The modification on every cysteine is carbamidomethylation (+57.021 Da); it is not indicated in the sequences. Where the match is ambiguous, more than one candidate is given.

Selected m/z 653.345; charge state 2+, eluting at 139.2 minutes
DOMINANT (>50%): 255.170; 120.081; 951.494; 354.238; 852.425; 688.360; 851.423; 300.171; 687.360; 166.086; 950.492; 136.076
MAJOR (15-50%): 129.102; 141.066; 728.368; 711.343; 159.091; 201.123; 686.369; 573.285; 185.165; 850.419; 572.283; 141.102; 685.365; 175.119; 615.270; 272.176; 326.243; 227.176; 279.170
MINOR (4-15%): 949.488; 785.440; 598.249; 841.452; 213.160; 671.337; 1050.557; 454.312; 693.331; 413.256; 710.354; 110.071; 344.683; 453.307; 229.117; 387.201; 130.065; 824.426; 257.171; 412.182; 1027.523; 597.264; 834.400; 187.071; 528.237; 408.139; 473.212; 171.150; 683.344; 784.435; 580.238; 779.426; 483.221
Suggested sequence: IWISNGGLADIF
ID confidence: firm
Next best: n/a
Mods: none; Monoisotopic mass: 1304.6765 Da; Cleavages seen: 6 of 11; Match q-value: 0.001; Observed mass: 1304.675 Da; Cleavage: one end was not made by the enzyme; Stretches of unproven order: I1-W2, S4-G7, A9-D10
Matched peaks:
120.081	immonium F
300.171	b2
166.086	y1
728.368	b7
711.343	b7-17
159.091	immonium W
272.176	a2
279.170	y2
841.452	b8
413.256	b3
710.354	b7-18
387.201	WIS internal
824.426	b8-17
1027.523	b10

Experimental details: The analysed material came from Mus musculus. Recorded for this sample: genotype: wild type; material: heart; extract: integral membrane fraction (carbonate-extracted); time: adult. Protein digestion was performed with trypsin.